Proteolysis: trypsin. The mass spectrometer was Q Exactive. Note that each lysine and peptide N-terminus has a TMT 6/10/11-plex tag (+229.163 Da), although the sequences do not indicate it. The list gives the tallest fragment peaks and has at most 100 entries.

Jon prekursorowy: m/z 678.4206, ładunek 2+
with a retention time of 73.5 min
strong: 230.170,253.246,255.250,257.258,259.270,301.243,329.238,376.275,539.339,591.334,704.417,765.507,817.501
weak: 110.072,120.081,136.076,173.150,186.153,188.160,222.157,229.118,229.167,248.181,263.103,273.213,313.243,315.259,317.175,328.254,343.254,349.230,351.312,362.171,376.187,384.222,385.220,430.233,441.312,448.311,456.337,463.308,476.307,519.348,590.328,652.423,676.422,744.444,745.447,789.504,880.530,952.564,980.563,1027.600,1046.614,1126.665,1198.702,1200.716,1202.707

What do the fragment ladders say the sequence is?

In neutral form, the 2+ precursor at m/z 678.4206 has a mass of 1354.827 Da.

y ladder as read from the C-terminus, with water plus a proton (19.018) as the base:
y1 376.275: +357.257 = K(+229.16)
y2 539.339: +163.064 = Y
y3 652.423: +113.084 = L/I
y4 765.507: +113.084 = L/I
y5 880.530: +115.023 = D
y6 1027.600: +147.070 = F
Subtract the last y ion from the whole peptide (MH+): 328.23 = V with the terminal +229.16

b ions read from the N-terminal end; the starting point is a proton (1.007):
b1 329.238: +328.231 = V with the terminal +229.16
b2 476.307: +147.069 = F
b3 591.334: +115.027 = D
b4 704.417: +113.083 = L/I
b5 817.501: +113.084 = L/I
b6 980.563: +163.062 = Y
How far from the last b ion to MH+ minus water? 357.26 = K(+229.16)

The peptide comes out as VFDLLYK, calculated mass 1354.827 Da. The ladders do not distinguish L from I.

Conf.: near certain, 99%
Peak identities: 230.170 [whole tag], 591.334 [b3], 376.275 [y1], 704.417 [b4], 539.339 [y2], 301.243 [a1], 329.238 [b1], 765.507 [y4], 817.501 [b5], 652.423 [y3], 136.076 [immonium Y], 1027.600 [y6], 476.307 [b2], 120.081 [immonium F], 376.187 [int(FDL)], 789.504 [a5], 448.311 [a2], 880.530 [y5], 676.422 [a4], 980.563 [b6], 952.564 [a6]